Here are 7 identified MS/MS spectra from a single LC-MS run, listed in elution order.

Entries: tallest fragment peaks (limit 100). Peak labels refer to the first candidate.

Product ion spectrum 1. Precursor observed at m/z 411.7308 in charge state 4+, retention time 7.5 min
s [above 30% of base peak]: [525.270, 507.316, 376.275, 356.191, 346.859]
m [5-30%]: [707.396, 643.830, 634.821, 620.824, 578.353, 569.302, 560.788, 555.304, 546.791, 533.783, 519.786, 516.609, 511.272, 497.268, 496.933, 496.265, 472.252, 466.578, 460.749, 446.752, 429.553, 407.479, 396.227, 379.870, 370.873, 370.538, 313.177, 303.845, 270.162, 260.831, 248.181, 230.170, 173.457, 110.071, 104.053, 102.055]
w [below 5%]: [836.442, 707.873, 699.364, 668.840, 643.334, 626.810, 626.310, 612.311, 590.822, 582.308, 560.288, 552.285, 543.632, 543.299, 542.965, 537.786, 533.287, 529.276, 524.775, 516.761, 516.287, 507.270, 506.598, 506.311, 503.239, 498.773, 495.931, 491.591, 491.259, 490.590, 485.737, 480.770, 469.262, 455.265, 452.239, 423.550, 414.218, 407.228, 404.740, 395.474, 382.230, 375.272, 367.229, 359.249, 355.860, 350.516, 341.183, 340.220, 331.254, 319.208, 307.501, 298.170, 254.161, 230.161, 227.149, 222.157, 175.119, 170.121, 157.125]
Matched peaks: y1 at 376.275 | y2 at 507.316 | y2^2+ at 254.161 | y3 at 578.353 | y4 at 707.396 | y5 at 836.442 | b1 at 367.229 | b3^2+ at 340.220 | b3^3+ at 227.149 | b4^2+ at 404.740 | b4^3+ at 270.162 | b5^2+ at 469.262 | b5^3+ at 313.177 | b6^2+ at 533.783 | b6^3+ at 356.191 | b7^2+ at 569.302 | b7^3+ at 379.870 | b8^2+ at 634.821 | b8^3+ at 423.550 | y1-NH3 at 359.249 | y7-H2O^2+ at 552.285 | b4-NH3^2+ at 396.227 | b5-NH3^2+ at 460.749 | b6-H2O^2+ at 524.775 | b6-NH3^2+ at 525.270 | b7-NH3^2+ at 560.788 | b8-NH3^2+ at 626.310 | precursor-H2O^4+ at 407.228 | precursor-NH3^4+ at 407.479 | imm E at 102.055 | imm M at 104.053 | imm H at 110.071 | cleaved tag at 230.170 | b8-NH3^2+ iso1 at 626.810
Likeliest peptide: [+229.1629]-HRREEEAMK[+229.1629] - 0.99
Monoisotopic mass: 1642.8979 Da | Precursor error: -2.3 ppm

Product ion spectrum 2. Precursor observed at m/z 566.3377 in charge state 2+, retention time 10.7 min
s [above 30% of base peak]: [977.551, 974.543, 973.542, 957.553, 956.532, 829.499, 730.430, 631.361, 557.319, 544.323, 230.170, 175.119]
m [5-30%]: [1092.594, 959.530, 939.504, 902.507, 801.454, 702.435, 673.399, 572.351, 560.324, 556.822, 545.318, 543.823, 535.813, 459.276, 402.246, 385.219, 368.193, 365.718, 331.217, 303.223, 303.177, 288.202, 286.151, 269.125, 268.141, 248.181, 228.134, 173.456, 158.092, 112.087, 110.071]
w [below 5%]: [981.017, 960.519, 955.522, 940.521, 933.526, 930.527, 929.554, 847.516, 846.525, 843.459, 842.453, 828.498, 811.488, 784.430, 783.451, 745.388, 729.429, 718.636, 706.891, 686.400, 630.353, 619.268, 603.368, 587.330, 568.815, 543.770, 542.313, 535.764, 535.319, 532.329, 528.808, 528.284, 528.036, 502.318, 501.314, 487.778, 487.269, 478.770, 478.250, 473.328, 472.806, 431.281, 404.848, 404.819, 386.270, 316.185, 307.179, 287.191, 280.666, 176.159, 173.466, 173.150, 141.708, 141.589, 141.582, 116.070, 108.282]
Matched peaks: y1 at 175.119 | y2 at 303.177 | y3 at 402.246 | y4 at 501.314 | y5 at 572.351 | y6 at 673.399 | y7 at 801.454 | b1 at 331.217 | b2 at 459.276 | b3 at 560.324 | b4 at 631.361 | b5 at 730.430 | b6 at 829.499 | b7 at 957.553 | y1-NH3 at 158.092 | y2-NH3 at 286.151 | y3-NH3 at 385.219 | y7-H2O at 783.451 | y7-NH3 at 784.430 | b3-H2O at 542.313 | b6-H2O at 811.488 | a1 at 303.223 | a2 at 431.281 | a3 at 532.329 | a4 at 603.368 | a5 at 702.435 | imm R-NH3 at 112.087 | cleaved tag at 230.170
Likeliest peptide: [+229.1629]-TQTAVVQR - 0.99
Monoisotopic mass: 1130.6611 Da | Precursor error: -0.2 ppm

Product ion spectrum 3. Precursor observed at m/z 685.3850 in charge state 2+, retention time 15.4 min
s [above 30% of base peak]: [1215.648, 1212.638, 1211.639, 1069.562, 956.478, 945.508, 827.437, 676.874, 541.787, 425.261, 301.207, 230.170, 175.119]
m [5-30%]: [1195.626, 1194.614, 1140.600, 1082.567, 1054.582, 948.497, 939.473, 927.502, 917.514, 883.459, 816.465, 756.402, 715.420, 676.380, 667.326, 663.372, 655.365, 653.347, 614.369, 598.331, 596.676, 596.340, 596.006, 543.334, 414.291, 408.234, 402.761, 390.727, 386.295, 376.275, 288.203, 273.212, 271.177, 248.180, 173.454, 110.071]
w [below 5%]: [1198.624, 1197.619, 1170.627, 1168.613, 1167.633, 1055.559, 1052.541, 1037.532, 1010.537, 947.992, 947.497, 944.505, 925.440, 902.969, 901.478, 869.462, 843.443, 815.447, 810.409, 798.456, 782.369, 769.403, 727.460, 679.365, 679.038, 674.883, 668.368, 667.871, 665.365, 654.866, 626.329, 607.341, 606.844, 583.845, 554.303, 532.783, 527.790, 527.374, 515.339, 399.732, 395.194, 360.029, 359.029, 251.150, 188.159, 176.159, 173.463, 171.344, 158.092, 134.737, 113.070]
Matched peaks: y1 at 175.119 | y2 at 288.203 | y3 at 425.261 | y4 at 554.303 | y6 at 756.402 | y7 at 827.437 | y8 at 956.478 | y9 at 1069.562 | b1 at 301.207 | b2 at 414.291 | b3 at 543.334 | b4 at 614.369 | b5 at 715.420 | b6 at 816.465 | b7 at 945.508 | b8 at 1082.567 | b8^2+ at 541.787 | b9^2+ at 598.331 | y1-NH3 at 158.092 | y2-NH3 at 271.177 | y3-NH3 at 408.234 | y7-NH3 at 810.409 | y9-NH3 at 1052.541 | b6-H2O at 798.456 | b7-H2O at 927.502 | b8-H2O^2+ at 532.783 | a1 at 273.212 | a2 at 386.295 | a3 at 515.339 | a7 at 917.514 | precursor-H2O^2+ at 676.380 | precursor-NH3^2+ at 676.874 | int. HI at 251.150 | imm H at 110.071 | cleaved tag at 230.170
Likeliest peptide: [+229.1629]-ALEATTEHIR - 0.99
Monoisotopic mass: 1368.7564 Da | Precursor error: -0.7 ppm

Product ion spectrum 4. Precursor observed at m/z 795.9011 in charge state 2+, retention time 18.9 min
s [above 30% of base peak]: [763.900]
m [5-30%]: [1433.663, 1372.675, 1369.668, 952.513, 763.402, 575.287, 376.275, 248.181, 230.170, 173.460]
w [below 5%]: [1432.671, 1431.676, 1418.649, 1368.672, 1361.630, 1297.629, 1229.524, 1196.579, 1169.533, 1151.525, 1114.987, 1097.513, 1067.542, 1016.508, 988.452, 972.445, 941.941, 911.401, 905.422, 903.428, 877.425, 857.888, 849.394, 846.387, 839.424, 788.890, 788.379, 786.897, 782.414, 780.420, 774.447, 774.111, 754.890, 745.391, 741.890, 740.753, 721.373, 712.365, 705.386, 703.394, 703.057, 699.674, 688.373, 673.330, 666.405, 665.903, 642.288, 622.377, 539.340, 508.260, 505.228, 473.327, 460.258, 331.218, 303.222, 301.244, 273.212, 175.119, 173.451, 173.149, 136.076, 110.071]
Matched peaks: y1 at 376.275 | y2 at 539.340 | y5 at 903.428 | y6 at 1016.508 | b1 at 331.218 | b2 at 460.258 | b3 at 575.287 | b4 at 688.373 | b5 at 745.391 | b6 at 905.422 | y3-CH4SO at 622.377 | y5-CH4SO at 839.424 | y6-CH4SO at 952.513 | y7-CH4SO at 1067.542 | y8-CH4SO at 1196.579 | b8-CH4SO at 1151.525 | a1 at 303.222 | a6 at 877.425 | precursor-CH4SO^2+ at 763.900 | precursor-H2O^2+ at 786.897 | imm Y at 136.076 | cleaved tag at 230.170
Likeliest peptide: [+229.1629]-TEDLGC[+57.0215]M[+15.9949]YK[+229.1629] - 0.90
Monoisotopic mass: 1589.7835 Da | Precursor error: +2.6 ppm

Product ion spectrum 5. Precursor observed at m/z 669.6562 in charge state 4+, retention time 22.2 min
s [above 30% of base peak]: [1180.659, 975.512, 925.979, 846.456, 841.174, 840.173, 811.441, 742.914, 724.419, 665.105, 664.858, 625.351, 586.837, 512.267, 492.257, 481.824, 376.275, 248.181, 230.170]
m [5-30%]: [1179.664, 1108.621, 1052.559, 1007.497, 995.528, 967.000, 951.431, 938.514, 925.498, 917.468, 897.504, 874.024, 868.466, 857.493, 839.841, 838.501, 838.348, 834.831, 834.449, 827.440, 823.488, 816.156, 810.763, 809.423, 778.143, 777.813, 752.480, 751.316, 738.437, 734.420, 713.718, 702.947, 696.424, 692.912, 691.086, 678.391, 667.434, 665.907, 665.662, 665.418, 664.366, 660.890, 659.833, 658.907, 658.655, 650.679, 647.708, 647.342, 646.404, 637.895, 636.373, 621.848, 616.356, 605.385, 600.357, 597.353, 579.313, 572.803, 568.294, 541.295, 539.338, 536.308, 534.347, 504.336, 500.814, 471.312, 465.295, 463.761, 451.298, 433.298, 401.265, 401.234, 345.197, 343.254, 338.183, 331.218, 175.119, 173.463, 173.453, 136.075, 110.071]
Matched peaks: y1 at 376.275 | y2 at 433.298 | y3 at 534.347 | y4 at 605.385 | y5^2+ at 481.824 | y6^2+ at 539.338 | y8^2+ at 646.404 | y9^2+ at 702.947 | y10^2+ at 752.480 | y12^2+ at 838.501 | y13^2+ at 874.024 | y16^3+ at 777.813 | b1 at 345.197 | b3^2+ at 401.265 | b4^2+ at 465.295 | b5^2+ at 500.814 | b7^2+ at 586.837 | b8^2+ at 636.373 | b9^2+ at 692.912 | b12^2+ at 857.493 | b13^3+ at 691.086 | y8-NH3^2+ at 637.895 | cleaved tag at 230.170 | y16^3+ iso1 at 778.143
Likeliest peptide: [+229.1629]-DK[+229.1629]VQAGDVITIDK[+229.1629]ATGK[+229.1629] - 0.99
Monoisotopic mass: 2674.6041 Da | Precursor error: -3.1 ppm

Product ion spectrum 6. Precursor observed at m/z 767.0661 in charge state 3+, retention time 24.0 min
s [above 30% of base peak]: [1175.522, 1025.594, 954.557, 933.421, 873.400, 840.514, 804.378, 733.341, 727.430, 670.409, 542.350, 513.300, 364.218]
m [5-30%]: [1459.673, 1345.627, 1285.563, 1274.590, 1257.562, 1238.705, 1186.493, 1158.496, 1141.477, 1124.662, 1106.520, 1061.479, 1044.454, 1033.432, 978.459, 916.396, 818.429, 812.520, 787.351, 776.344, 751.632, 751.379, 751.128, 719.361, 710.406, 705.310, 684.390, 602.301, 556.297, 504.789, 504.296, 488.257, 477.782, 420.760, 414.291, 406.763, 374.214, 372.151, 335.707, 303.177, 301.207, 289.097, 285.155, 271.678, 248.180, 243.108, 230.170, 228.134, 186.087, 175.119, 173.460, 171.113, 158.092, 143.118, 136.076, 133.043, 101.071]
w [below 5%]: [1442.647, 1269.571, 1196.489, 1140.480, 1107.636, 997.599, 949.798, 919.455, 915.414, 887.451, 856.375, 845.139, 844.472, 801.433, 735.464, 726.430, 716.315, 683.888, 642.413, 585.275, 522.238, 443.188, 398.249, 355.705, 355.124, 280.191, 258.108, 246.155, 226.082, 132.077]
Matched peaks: y1 at 175.119 | y2 at 303.177 | y3 at 374.214 | y4 at 488.257 | y5 at 602.301 | y6 at 733.341 | y7 at 804.378 | y8 at 933.421 | y9 at 1061.479 | y10 at 1175.522 | y11 at 1274.590 | y12 at 1345.627 | y13 at 1459.673 | b1 at 301.207 | b2 at 414.291 | b3 at 542.350 | b4 at 670.409 | b5 at 727.430 | b6 at 840.514 | b7 at 954.557 | b8 at 1025.594 | b9 at 1124.662 | b10 at 1238.705 | y1-NH3 at 158.092 | y5-NH3 at 585.275 | y6-NH3 at 716.315 | y7-NH3 at 787.351 | y8-H2O at 915.414 | y8-NH3 at 916.396 | y9-NH3 at 1044.454 | y9-H2O^2+ at 522.238 | y10-NH3 at 1158.496 | y11-NH3 at 1257.562 | y13-NH3 at 1442.647 | b5-NH3 at 710.406 | b9-NH3 at 1107.636 | a4 at 642.413 | a6 at 812.520 | a8 at 997.599 | int. GI-CO at 143.118 | int. GI at 171.113 | int. QG at 186.087 | int. IN at 228.134 | int. NQ at 243.108 | int. QE at 258.108 | int. GIN at 285.155 | int. NQE at 372.151 | int. NQEA at 443.188 | imm Q at 101.071 | cleaved tag at 230.170
Likeliest peptide: [+229.1629]-AIQQGINAVNQEAMNNAQR - 0.99
Monoisotopic mass: 2298.1702 Da | Precursor error: +2.7 ppm

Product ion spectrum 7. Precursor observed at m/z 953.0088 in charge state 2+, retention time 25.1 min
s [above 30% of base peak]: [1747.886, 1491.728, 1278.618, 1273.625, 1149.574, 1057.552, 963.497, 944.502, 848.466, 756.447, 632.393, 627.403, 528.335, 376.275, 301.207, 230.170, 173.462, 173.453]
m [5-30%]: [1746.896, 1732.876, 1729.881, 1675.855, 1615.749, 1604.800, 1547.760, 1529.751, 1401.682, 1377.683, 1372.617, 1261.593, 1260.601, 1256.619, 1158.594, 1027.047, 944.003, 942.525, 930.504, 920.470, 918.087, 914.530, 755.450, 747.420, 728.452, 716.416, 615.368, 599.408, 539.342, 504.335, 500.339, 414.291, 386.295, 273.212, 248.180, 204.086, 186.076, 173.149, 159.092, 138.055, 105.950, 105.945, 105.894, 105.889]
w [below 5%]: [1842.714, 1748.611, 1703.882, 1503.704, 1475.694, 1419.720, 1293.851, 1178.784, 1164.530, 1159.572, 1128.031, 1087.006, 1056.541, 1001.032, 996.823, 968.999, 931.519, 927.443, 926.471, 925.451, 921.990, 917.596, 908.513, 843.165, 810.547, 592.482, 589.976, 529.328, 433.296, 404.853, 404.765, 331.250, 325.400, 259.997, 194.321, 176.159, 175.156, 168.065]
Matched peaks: y1 at 376.275 | y2 at 504.335 | y3 at 632.393 | y4 at 747.420 | y5 at 848.466 | y6 at 963.497 | y7 at 1149.574 | y8 at 1278.618 | y9 at 1377.683 | y10 at 1491.728 | y11 at 1604.800 | b1 at 301.207 | b2 at 414.291 | b3 at 528.335 | b4 at 627.403 | b5 at 756.447 | b6 at 942.525 | b7 at 1057.552 | b8 at 1158.594 | b9 at 1273.625 | b10 at 1401.682 | b11 at 1529.751 | y3-NH3 at 615.368 | y8-H2O at 1260.601 | y8-NH3 at 1261.593 | a1 at 273.212 | a2 at 386.295 | a3 at 500.339 | a4 at 599.408 | a5 at 728.452 | a6 at 914.530 | precursor-H2O^2+ at 944.003 | precursor-NH3^2+ at 944.502 | imm W at 159.092 | cleaved tag at 230.170
Likeliest peptide: [+229.1629]-ALNVEWDTDQQK[+229.1629] - 0.99
Monoisotopic mass: 1904.0045 Da | Precursor error: -0.8 ppm

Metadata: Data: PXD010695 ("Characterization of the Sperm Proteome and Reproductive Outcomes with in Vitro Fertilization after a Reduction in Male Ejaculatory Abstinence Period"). Sample origin: Homo sapiens. For digestion, trypsin was used. Recorded with HCD fragmentation (instrument: Orbitrap Fusion).